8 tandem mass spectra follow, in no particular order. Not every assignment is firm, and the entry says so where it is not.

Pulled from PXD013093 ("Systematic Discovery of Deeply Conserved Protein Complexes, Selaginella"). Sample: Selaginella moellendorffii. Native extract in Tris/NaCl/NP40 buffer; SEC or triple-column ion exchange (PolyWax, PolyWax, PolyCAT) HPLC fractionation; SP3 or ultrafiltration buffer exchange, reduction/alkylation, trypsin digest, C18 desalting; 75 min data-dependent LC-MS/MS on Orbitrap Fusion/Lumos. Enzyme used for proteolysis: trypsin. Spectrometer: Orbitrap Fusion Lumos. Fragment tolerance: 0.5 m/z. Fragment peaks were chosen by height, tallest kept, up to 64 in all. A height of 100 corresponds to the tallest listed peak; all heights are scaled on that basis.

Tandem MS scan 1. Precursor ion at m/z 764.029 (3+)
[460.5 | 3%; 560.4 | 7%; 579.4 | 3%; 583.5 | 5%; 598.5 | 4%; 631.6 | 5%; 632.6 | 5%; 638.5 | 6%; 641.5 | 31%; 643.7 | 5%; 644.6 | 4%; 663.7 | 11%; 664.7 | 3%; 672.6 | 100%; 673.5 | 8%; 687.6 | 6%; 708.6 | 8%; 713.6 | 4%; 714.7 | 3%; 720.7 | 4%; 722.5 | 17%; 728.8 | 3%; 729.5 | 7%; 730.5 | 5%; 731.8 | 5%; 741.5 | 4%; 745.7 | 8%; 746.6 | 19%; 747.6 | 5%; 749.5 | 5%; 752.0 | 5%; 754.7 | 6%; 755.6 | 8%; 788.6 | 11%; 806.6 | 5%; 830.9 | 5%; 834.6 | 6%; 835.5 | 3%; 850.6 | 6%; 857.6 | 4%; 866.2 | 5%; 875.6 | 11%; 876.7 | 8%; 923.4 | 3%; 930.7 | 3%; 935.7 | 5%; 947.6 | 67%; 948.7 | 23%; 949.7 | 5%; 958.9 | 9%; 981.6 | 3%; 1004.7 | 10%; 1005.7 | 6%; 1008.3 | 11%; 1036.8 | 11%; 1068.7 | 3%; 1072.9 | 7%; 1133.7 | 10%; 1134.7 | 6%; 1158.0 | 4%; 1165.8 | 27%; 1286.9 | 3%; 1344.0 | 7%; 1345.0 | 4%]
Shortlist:
1. AFKEDQDIPIEEEDANAVEK: 99%
Formula: C98H152N24O39 | Calculated monoisotopic mass: 2289.0649 Da | Order taken from the database: A1-F2, K3-D5, Q6-D7, P9-I10, N16-A17, E19-K20
Peaks accounted for:
[460.5 | 3% (?); 560.4 | 7% (y_5); 579.4 | 3% (b_10++); 583.5 | 5% (?); 598.5 | 4% (?); 631.6 | 5% (y_6); 632.6 | 5% (?); 638.5 | 6% (?); 641.5 | 31% (?); 643.7 | 5% (?); 644.6 | 4% (?); 663.7 | 11% (y_12-H2O++); 664.7 | 3% (?); 672.6 | 100% (y_12++); 673.5 | 8% (?); 687.6 | 6% (?); 708.6 | 8% (b_12++); 713.6 | 4% (?); 714.7 | 3% (?); 720.7 | 4% (?); 722.5 | 17% (?); 728.8 | 3% (?); 729.5 | 7% (?); 730.5 | 5% (?); 731.8 | 5% (?); 741.5 | 4% (?); 745.7 | 8% (?); 746.6 | 19% (y_7); 747.6 | 5% (y_7 isotope); 749.5 | 5% (?); 752.0 | 5% (?); 754.7 | 6% (?); 755.6 | 8% (?); 788.6 | 11% (?); 806.6 | 5% (?); 830.9 | 5% (?); 834.6 | 6% (b_7); 835.5 | 3% (b_7 isotope); 850.6 | 6% (y_15++); 857.6 | 4% (?); 866.2 | 5% (b_15++); 875.6 | 11% (y_8); 876.7 | 8% (y_8 isotope); 923.4 | 3% (?); 930.7 | 3% (?); 935.7 | 5% (?); 947.6 | 67% (b_8); 948.7 | 23% (b_8 isotope); 949.7 | 5% (?); 958.9 | 9% (b_17++); 981.6 | 3% (?); 1004.7 | 10% (y_9); 1005.7 | 6% (y_9 isotope); 1008.3 | 11% (b_18++); 1036.8 | 11% (y_18++); 1068.7 | 3% (?); 1072.9 | 7% (?); 1133.7 | 10% (y_10); 1134.7 | 6% (y_10 isotope); 1158.0 | 4% (?); 1165.8 | 27% (?); 1286.9 | 3% (b_11); 1344.0 | 7% (?); 1345.0 | 4% (?)]

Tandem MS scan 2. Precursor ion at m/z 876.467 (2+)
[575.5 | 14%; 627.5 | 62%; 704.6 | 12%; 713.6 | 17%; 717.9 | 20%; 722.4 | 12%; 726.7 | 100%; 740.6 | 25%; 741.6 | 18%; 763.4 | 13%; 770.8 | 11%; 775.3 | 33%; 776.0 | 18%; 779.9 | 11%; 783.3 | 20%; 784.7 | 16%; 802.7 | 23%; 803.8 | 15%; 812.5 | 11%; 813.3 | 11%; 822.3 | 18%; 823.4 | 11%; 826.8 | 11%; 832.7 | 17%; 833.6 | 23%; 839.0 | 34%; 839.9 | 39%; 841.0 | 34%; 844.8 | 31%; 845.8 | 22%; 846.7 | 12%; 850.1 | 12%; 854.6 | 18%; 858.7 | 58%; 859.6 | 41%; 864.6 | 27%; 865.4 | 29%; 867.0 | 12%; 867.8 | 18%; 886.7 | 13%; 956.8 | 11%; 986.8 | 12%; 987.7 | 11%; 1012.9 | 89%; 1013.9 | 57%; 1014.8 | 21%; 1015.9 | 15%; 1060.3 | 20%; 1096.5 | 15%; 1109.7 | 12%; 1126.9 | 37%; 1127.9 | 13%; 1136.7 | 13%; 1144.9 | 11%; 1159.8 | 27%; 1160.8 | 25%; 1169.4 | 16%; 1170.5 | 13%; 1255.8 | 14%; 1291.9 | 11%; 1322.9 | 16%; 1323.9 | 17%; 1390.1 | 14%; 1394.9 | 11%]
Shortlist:
1. ALSSAYM[Oxidation]PIGAVLVSEK: 99%
Formula: C78H130N18O25S | Calculated monoisotopic mass: 1750.9175 Da | Order taken from the database: A1-A5, Y6-M7, P8-I9, G10-V14, S15-K17
Peaks accounted for:
[575.5 | 14% (y_5 or b_6-H2O); 627.5 | 62% (?); 704.6 | 12% (?); 713.6 | 17% (?); 717.9 | 20% (?); 722.4 | 12% (b_7-H2O); 726.7 | 100% (?); 740.6 | 25% (b_7); 741.6 | 18% (?); 763.4 | 13% (?); 770.8 | 11% (?); 775.3 | 33% (?); 776.0 | 18% (?); 779.9 | 11% (?); 783.3 | 20% (?); 784.7 | 16% (y_15++ or y_8-H2O); 802.7 | 23% (y_8); 803.8 | 15% (y_8 isotope); 812.5 | 11% (?); 813.3 | 11% (?); 822.3 | 18% (?); 823.4 | 11% (?); 826.8 | 11% (?); 832.7 | 17% (?); 833.6 | 23% (?); 839.0 | 34% (?); 839.9 | 39% (?); 841.0 | 34% (?); 844.8 | 31% (?); 845.8 | 22% (?); 846.7 | 12% (?); 850.1 | 12% (?); 854.6 | 18% (?); 858.7 | 58% (?); 859.6 | 41% (?); 864.6 | 27% (?); 865.4 | 29% (?); 867.0 | 12% (?); 867.8 | 18% (prec-H2O++); 886.7 | 13% (?); 956.8 | 11% (?); 986.8 | 12% (?); 987.7 | 11% (?); 1012.9 | 89% (y_10); 1013.9 | 57% (y_10 isotope); 1014.8 | 21% (?); 1015.9 | 15% (?); 1060.3 | 20% (?); 1096.5 | 15% (?); 1109.7 | 12% (?); 1126.9 | 37% (?); 1127.9 | 13% (?); 1136.7 | 13% (?); 1144.9 | 11% (?); 1159.8 | 27% (y_11 or b_12-H2O); 1160.8 | 25% (?); 1169.4 | 16% (?); 1170.5 | 13% (?); 1255.8 | 14% (?); 1291.9 | 11% (?); 1322.9 | 16% (y_12); 1323.9 | 17% (?); 1390.1 | 14% (b_14); 1394.9 | 11% (?)]

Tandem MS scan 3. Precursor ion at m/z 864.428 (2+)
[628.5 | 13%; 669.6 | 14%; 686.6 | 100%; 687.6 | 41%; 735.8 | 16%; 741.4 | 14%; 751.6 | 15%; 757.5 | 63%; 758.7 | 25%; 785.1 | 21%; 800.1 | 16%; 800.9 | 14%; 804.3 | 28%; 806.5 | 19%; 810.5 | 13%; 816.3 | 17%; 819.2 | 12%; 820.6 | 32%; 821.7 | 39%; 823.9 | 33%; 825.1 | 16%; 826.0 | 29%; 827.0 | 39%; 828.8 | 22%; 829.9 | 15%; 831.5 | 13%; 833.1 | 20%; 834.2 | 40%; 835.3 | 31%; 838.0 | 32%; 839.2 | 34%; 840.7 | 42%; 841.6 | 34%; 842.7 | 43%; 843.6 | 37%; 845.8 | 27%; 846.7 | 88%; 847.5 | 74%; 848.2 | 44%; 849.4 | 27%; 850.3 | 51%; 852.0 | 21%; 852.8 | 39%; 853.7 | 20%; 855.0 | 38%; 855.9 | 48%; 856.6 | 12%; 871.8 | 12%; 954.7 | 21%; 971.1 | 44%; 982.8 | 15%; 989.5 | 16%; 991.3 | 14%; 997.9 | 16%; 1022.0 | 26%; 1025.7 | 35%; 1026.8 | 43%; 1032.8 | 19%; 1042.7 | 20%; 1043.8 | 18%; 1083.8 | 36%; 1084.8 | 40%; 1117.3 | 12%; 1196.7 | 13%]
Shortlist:
1. EEGSGNAGGVIAPAEIEK: 90%
Formula: C72H118N20O29 | Calculated monoisotopic mass: 1726.8374 Da | Order taken from the database: G3-A7, G9-I11, P13-K18
Peaks accounted for:
[628.5 | 13% (?); 669.6 | 14% (?); 686.6 | 100% (y_6); 687.6 | 41% (y_6 isotope); 735.8 | 16% (y_16++); 741.4 | 14% (b_9-H2O); 751.6 | 15% (?); 757.5 | 63% (y_7); 758.7 | 25% (y_7 isotope); 785.1 | 21% (?); 800.1 | 16% (y_17++); 800.9 | 14% (?); 804.3 | 28% (?); 806.5 | 19% (?); 810.5 | 13% (?); 816.3 | 17% (?); 819.2 | 12% (?); 820.6 | 32% (?); 821.7 | 39% (?); 823.9 | 33% (?); 825.1 | 16% (?); 826.0 | 29% (?); 827.0 | 39% (?); 828.8 | 22% (?); 829.9 | 15% (?); 831.5 | 13% (?); 833.1 | 20% (?); 834.2 | 40% (?); 835.3 | 31% (?); 838.0 | 32% (?); 839.2 | 34% (?); 840.7 | 42% (?); 841.6 | 34% (?); 842.7 | 43% (?); 843.6 | 37% (?); 845.8 | 27% (?); 846.7 | 88% (?); 847.5 | 74% (?); 848.2 | 44% (?); 849.4 | 27% (?); 850.3 | 51% (?); 852.0 | 21% (?); 852.8 | 39% (?); 853.7 | 20% (?); 855.0 | 38% (?); 855.9 | 48% (prec-H2O++); 856.6 | 12% (?); 871.8 | 12% (?); 954.7 | 21% (?); 971.1 | 44% (?); 982.8 | 15% (?); 989.5 | 16% (?); 991.3 | 14% (?); 997.9 | 16% (?); 1022.0 | 26% (?); 1025.7 | 35% (?); 1026.8 | 43% (y_10); 1032.8 | 19% (?); 1042.7 | 20% (b_12); 1043.8 | 18% (?); 1083.8 | 36% (y_11); 1084.8 | 40% (?); 1117.3 | 12% (?); 1196.7 | 13% (?)]

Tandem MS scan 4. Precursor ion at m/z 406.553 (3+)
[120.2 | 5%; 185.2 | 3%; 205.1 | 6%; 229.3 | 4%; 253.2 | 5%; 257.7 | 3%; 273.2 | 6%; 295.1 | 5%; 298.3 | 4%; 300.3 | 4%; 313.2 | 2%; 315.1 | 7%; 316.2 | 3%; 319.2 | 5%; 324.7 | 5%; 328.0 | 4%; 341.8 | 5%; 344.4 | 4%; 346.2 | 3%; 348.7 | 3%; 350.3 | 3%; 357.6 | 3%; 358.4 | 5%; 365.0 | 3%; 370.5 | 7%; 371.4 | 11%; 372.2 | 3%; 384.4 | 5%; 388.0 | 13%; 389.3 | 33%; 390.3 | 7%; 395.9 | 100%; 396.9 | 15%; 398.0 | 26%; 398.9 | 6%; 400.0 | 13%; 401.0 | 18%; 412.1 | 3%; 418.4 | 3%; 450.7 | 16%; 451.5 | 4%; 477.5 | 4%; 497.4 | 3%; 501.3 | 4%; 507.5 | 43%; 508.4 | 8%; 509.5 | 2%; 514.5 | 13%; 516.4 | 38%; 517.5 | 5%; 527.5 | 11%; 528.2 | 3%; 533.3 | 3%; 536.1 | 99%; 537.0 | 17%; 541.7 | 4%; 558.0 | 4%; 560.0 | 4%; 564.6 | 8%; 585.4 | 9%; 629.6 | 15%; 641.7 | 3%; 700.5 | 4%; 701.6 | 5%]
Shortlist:
1. FGNVVHLFER: 95%
Formula: C57H84N16O14 | Calculated monoisotopic mass: 1216.6353 Da | Order taken from the database: V4-R10
Peaks accounted for:
[120.2 | 5% (?); 185.2 | 3% (?); 205.1 | 6% (b_2); 229.3 | 4% (?); 253.2 | 5% (?); 257.7 | 3% (?); 273.2 | 6% (?); 295.1 | 5% (?); 298.3 | 4% (?); 300.3 | 4% (?); 313.2 | 2% (?); 315.1 | 7% (?); 316.2 | 3% (?); 319.2 | 5% (b_3); 324.7 | 5% (?); 328.0 | 4% (?); 341.8 | 5% (?); 344.4 | 4% (?); 346.2 | 3% (?); 348.7 | 3% (?); 350.3 | 3% (?); 357.6 | 3% (?); 358.4 | 5% (?); 365.0 | 3% (?); 370.5 | 7% (?); 371.4 | 11% (?); 372.2 | 3% (?); 384.4 | 5% (?); 388.0 | 13% (?); 389.3 | 33% (?); 390.3 | 7% (?); 395.9 | 100% (?); 396.9 | 15% (?); 398.0 | 26% (?); 398.9 | 6% (?); 400.0 | 13% (?); 401.0 | 18% (?); 412.1 | 3% (?); 418.4 | 3% (?); 450.7 | 16% (y_7++); 451.5 | 4% (?); 477.5 | 4% (?); 497.4 | 3% (?); 501.3 | 4% (?); 507.5 | 43% (y_8++); 508.4 | 8% (?); 509.5 | 2% (?); 514.5 | 13% (?); 516.4 | 38% (?); 517.5 | 5% (?); 527.5 | 11% (?); 528.2 | 3% (?); 533.3 | 3% (?); 536.1 | 99% (y_9++); 537.0 | 17% (?); 541.7 | 4% (?); 558.0 | 4% (?); 560.0 | 4% (?); 564.6 | 8% (?); 585.4 | 9% (?); 629.6 | 15% (?); 641.7 | 3% (?); 700.5 | 4% (?); 701.6 | 5% (?)]

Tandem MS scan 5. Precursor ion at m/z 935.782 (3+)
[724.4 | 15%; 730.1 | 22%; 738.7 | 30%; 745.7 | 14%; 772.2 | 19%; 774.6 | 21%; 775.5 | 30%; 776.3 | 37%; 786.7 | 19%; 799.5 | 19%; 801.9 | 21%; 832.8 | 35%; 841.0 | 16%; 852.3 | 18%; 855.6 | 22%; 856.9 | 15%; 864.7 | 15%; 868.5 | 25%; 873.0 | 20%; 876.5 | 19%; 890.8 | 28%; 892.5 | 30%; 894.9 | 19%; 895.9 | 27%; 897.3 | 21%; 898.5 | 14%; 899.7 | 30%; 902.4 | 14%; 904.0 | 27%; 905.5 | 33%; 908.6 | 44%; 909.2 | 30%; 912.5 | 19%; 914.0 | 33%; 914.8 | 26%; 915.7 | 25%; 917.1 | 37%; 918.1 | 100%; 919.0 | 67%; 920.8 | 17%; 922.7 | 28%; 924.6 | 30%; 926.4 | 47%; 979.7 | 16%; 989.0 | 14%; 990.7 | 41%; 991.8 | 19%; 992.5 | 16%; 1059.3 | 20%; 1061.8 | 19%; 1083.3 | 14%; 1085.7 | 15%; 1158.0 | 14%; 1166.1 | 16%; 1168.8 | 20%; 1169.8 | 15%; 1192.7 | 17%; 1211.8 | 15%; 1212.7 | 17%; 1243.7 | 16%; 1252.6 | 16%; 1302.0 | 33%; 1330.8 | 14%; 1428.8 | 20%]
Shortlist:
1. EISKEVEDSELADVATVSAGNNDEVGK: 60%
Peaks accounted for:
[724.4 | 15% (?); 730.1 | 22% (?); 738.7 | 30% (y_15++); 745.7 | 14% (?); 772.2 | 19% (?); 774.6 | 21% (?); 775.5 | 30% (y_7); 776.3 | 37% (?); 786.7 | 19% (?); 799.5 | 19% (?); 801.9 | 21% (?); 832.8 | 35% (y_8); 841.0 | 16% (?); 852.3 | 18% (?); 855.6 | 22% (?); 856.9 | 15% (?); 864.7 | 15% (?); 868.5 | 25% (?); 873.0 | 20% (?); 876.5 | 19% (?); 890.8 | 28% (?); 892.5 | 30% (?); 894.9 | 19% (?); 895.9 | 27% (?); 897.3 | 21% (?); 898.5 | 14% (?); 899.7 | 30% (?); 902.4 | 14% (?); 904.0 | 27% (?); 905.5 | 33% (?); 908.6 | 44% (b_17++); 909.2 | 30% (?); 912.5 | 19% (b_8-H2O); 914.0 | 33% (?); 914.8 | 26% (?); 915.7 | 25% (?); 917.1 | 37% (?); 918.1 | 100% (?); 919.0 | 67% (?); 920.8 | 17% (?); 922.7 | 28% (?); 924.6 | 30% (?); 926.4 | 47% (?); 979.7 | 16% (?); 989.0 | 14% (?); 990.7 | 41% (y_10); 991.8 | 19% (y_10 isotope); 992.5 | 16% (?); 1059.3 | 20% (?); 1061.8 | 19% (?); 1083.3 | 14% (?); 1085.7 | 15% (?); 1158.0 | 14% (?); 1166.1 | 16% (?); 1168.8 | 20% (?); 1169.8 | 15% (?); 1192.7 | 17% (?); 1211.8 | 15% (?); 1212.7 | 17% (?); 1243.7 | 16% (?); 1252.6 | 16% (?); 1302.0 | 33% (b_25++); 1330.8 | 14% (b_12); 1428.8 | 20% (?)]

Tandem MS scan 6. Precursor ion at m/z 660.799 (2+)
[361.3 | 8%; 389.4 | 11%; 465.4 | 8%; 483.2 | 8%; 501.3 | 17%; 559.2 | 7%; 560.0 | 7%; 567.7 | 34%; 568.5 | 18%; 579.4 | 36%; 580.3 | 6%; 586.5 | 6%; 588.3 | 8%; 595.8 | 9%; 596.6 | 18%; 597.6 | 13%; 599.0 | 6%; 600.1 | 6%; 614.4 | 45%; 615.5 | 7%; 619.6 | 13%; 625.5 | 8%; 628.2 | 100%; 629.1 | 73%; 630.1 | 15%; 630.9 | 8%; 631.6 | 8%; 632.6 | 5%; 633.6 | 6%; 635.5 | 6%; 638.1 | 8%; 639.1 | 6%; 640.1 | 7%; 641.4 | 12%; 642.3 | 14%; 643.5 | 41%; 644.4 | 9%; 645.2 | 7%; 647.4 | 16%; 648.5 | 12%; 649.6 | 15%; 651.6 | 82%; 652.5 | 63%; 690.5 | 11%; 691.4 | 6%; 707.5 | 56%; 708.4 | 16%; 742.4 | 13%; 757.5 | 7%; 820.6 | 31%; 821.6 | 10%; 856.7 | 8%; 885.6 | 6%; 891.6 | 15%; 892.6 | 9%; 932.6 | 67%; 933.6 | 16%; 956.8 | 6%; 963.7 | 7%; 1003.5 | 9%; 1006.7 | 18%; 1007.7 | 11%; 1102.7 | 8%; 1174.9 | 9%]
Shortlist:
1. DAQDAIQNM[Oxidation]NGK: 99%
Formula: C51H85N17O22S | Calculated monoisotopic mass: 1319.5776 Da | Order taken from the database: D1-Q3, N10-K12
Peaks accounted for:
[361.3 | 8% (?); 389.4 | 11% (?); 465.4 | 8% (y_4); 483.2 | 8% (b_5-H2O); 501.3 | 17% (b_5); 559.2 | 7% (?); 560.0 | 7% (?); 567.7 | 34% (?); 568.5 | 18% (?); 579.4 | 36% (y_5); 580.3 | 6% (y_5 isotope); 586.5 | 6% (a_6); 588.3 | 8% (?); 595.8 | 9% (?); 596.6 | 18% (?); 597.6 | 13% (?); 599.0 | 6% (?); 600.1 | 6% (?); 614.4 | 45% (b_6); 615.5 | 7% (b_6 isotope); 619.6 | 13% (?); 625.5 | 8% (?); 628.2 | 100% (?); 629.1 | 73% (?); 630.1 | 15% (?); 630.9 | 8% (?); 631.6 | 8% (?); 632.6 | 5% (?); 633.6 | 6% (?); 635.5 | 6% (?); 638.1 | 8% (?); 639.1 | 6% (?); 640.1 | 7% (?); 641.4 | 12% (?); 642.3 | 14% (?); 643.5 | 41% (?); 644.4 | 9% (?); 645.2 | 7% (?); 647.4 | 16% (?); 648.5 | 12% (?); 649.6 | 15% (?); 651.6 | 82% (prec-H2O++); 652.5 | 63% (?); 690.5 | 11% (?); 691.4 | 6% (?); 707.5 | 56% (y_6); 708.4 | 16% (y_6 isotope); 742.4 | 13% (b_7); 757.5 | 7% (?); 820.6 | 31% (y_7); 821.6 | 10% (y_7 isotope); 856.7 | 8% (b_8); 885.6 | 6% (?); 891.6 | 15% (y_8); 892.6 | 9% (y_8 isotope); 932.6 | 67% (?); 933.6 | 16% (?); 956.8 | 6% (?); 963.7 | 7% (?); 1003.5 | 9% (b_9); 1006.7 | 18% (y_9); 1007.7 | 11% (y_9 isotope); 1102.7 | 8% (?); 1174.9 | 9% (?)]

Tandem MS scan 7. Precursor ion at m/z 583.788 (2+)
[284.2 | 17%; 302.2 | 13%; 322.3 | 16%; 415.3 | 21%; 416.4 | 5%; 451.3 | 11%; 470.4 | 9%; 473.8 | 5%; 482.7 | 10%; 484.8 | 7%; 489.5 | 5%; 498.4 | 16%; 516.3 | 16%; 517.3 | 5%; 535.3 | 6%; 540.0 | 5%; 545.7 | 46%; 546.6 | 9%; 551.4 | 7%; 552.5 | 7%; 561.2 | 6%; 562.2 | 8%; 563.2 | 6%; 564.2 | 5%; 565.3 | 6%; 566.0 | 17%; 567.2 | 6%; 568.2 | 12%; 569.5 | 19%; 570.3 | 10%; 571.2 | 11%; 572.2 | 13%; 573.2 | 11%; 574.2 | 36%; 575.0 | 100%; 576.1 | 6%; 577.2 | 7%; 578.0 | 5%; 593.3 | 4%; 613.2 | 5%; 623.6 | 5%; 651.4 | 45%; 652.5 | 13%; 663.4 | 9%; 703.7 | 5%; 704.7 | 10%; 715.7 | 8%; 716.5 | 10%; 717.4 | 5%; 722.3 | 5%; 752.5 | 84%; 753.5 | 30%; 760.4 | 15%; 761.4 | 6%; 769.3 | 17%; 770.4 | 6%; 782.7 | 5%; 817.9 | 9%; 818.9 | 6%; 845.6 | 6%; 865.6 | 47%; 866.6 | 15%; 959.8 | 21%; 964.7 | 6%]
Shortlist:
1. DSVLTAEEFR: 99%
Formula: C50H79N13O19 | Calculated monoisotopic mass: 1165.5615 Da | Order taken from the database: D1-S2, A6-E7, F9-R10
Peaks accounted for:
[284.2 | 17% (b_3-H2O); 302.2 | 13% (b_3); 322.3 | 16% (y_2); 415.3 | 21% (b_4); 416.4 | 5% (b_4 isotope); 451.3 | 11% (y_3); 470.4 | 9% (?); 473.8 | 5% (?); 482.7 | 10% (?); 484.8 | 7% (?); 489.5 | 5% (?); 498.4 | 16% (b_5-H2O); 516.3 | 16% (b_5); 517.3 | 5% (b_5 isotope); 535.3 | 6% (?); 540.0 | 5% (?); 545.7 | 46% (?); 546.6 | 9% (?); 551.4 | 7% (?); 552.5 | 7% (?); 561.2 | 6% (?); 562.2 | 8% (?); 563.2 | 6% (?); 564.2 | 5% (?); 565.3 | 6% (?); 566.0 | 17% (?); 567.2 | 6% (?); 568.2 | 12% (?); 569.5 | 19% (b_6-H2O); 570.3 | 10% (b_6-H2O isotope); 571.2 | 11% (?); 572.2 | 13% (?); 573.2 | 11% (?); 574.2 | 36% (?); 575.0 | 100% (prec-H2O++); 576.1 | 6% (?); 577.2 | 7% (?); 578.0 | 5% (?); 593.3 | 4% (?); 613.2 | 5% (?); 623.6 | 5% (?); 651.4 | 45% (y_5); 652.5 | 13% (y_5 isotope); 663.4 | 9% (?); 703.7 | 5% (?); 704.7 | 10% (?); 715.7 | 8% (?); 716.5 | 10% (b_7); 717.4 | 5% (b_7 isotope); 722.3 | 5% (?); 752.5 | 84% (y_6); 753.5 | 30% (y_6 isotope); 760.4 | 15% (?); 761.4 | 6% (?); 769.3 | 17% (?); 770.4 | 6% (?); 782.7 | 5% (?); 817.9 | 9% (?); 818.9 | 6% (?); 845.6 | 6% (?); 865.6 | 47% (y_7); 866.6 | 15% (y_7 isotope); 959.8 | 21% (?); 964.7 | 6% (y_8)]

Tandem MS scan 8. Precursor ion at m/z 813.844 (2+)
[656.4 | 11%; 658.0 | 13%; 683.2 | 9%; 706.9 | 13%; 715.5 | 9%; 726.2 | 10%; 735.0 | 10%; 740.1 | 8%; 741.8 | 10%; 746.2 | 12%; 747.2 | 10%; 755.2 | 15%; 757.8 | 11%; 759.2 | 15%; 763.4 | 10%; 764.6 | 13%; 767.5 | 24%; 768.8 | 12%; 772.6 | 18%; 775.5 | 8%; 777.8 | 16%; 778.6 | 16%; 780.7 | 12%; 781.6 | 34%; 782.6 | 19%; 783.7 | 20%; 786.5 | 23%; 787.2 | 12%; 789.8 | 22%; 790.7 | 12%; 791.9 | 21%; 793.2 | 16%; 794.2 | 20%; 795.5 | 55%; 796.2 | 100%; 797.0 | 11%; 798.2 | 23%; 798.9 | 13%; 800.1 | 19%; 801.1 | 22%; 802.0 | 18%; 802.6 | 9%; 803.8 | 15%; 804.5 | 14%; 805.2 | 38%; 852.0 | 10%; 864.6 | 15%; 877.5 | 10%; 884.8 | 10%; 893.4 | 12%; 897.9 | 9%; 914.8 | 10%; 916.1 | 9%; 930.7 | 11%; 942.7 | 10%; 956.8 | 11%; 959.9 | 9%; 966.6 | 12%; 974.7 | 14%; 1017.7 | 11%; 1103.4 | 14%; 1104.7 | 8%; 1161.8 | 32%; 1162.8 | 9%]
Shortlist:
1. TGSGYGSSYNSGGGYGR: 99%
Formula: C67H95N21O27 | Calculated monoisotopic mass: 1625.6706 Da | Protein: RNA helicase (SELMODRAFT_10661, D8RY10) | Residues: 576-592 | Species: Selaginella moellendorffii | Order taken from the database: T1-Y5, G6-Y9, N10-R17
Peaks accounted for:
[656.4 | 11% (?); 658.0 | 13% (?); 683.2 | 9% (?); 706.9 | 13% (?); 715.5 | 9% (?); 726.2 | 10% (?); 735.0 | 10% (?); 740.1 | 8% (?); 741.8 | 10% (?); 746.2 | 12% (?); 747.2 | 10% (?); 755.2 | 15% (?); 757.8 | 11% (?); 759.2 | 15% (?); 763.4 | 10% (?); 764.6 | 13% (?); 767.5 | 24% (y_8); 768.8 | 12% (?); 772.6 | 18% (?); 775.5 | 8% (?); 777.8 | 16% (?); 778.6 | 16% (?); 780.7 | 12% (?); 781.6 | 34% (?); 782.6 | 19% (?); 783.7 | 20% (?); 786.5 | 23% (?); 787.2 | 12% (?); 789.8 | 22% (?); 790.7 | 12% (?); 791.9 | 21% (?); 793.2 | 16% (?); 794.2 | 20% (?); 795.5 | 55% (?); 796.2 | 100% (?); 797.0 | 11% (?); 798.2 | 23% (?); 798.9 | 13% (?); 800.1 | 19% (?); 801.1 | 22% (?); 802.0 | 18% (?); 802.6 | 9% (?); 803.8 | 15% (?); 804.5 | 14% (?); 805.2 | 38% (prec-H2O++); 852.0 | 10% (?); 864.6 | 15% (?); 877.5 | 10% (?); 884.8 | 10% (?); 893.4 | 12% (?); 897.9 | 9% (?); 914.8 | 10% (?); 916.1 | 9% (?); 930.7 | 11% (?); 942.7 | 10% (?); 956.8 | 11% (?); 959.9 | 9% (?); 966.6 | 12% (?); 974.7 | 14% (?); 1017.7 | 11% (?); 1103.4 | 14% (?); 1104.7 | 8% (?); 1161.8 | 32% (y_12); 1162.8 | 9% (y_12 isotope)]